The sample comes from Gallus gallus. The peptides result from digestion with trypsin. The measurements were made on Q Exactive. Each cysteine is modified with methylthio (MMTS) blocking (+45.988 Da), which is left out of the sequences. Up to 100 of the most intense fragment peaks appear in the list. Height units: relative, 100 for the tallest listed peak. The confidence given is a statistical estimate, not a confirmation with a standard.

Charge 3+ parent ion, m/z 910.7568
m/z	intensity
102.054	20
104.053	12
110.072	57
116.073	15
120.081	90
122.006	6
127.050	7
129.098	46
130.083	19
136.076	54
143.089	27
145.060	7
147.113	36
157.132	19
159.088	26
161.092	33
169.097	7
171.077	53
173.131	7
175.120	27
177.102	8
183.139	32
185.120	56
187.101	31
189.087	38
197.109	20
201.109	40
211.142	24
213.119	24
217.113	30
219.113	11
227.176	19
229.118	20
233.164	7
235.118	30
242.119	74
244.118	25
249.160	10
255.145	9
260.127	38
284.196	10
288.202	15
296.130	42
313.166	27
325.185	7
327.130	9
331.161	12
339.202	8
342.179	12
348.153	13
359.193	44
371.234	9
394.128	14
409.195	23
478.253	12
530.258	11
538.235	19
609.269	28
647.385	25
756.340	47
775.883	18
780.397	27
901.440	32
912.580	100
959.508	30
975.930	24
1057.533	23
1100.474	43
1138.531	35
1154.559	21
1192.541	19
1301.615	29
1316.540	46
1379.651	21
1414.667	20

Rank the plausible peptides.
- TSAAQAIHPGYGFLSENTEFAELCK (99%)

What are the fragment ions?
102.05 (E immonium), 110.07 (H immonium), 120.08 (F immonium), 136.08 (Y immonium), 147.11 (y1), 161.09 (a2), 171.08 (b2-18), 189.09 (b2), 260.13 (b3), 296.13 (y5-18^2+), 331.16 (b4), 342.18 (int AAQA), 348.15 (int EFA), 409.20 (y3), 530.26 (b6), 538.24 (y4), 609.27 (y5), 756.34 (y6), 780.40 (b8), 975.93 (y17^2+), 1100.47 (y9), 1154.56 (b12), 1301.62 (b13), 1316.54 (y11)

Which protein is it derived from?
Methylcrotonoyl-CoA carboxylase subunit alpha, mitochondrial (RCJMB04_13e11, Q5ZK45), residues 110 to 134 (other genes whose proteins hold it: 1).

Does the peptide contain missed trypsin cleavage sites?
None were missed.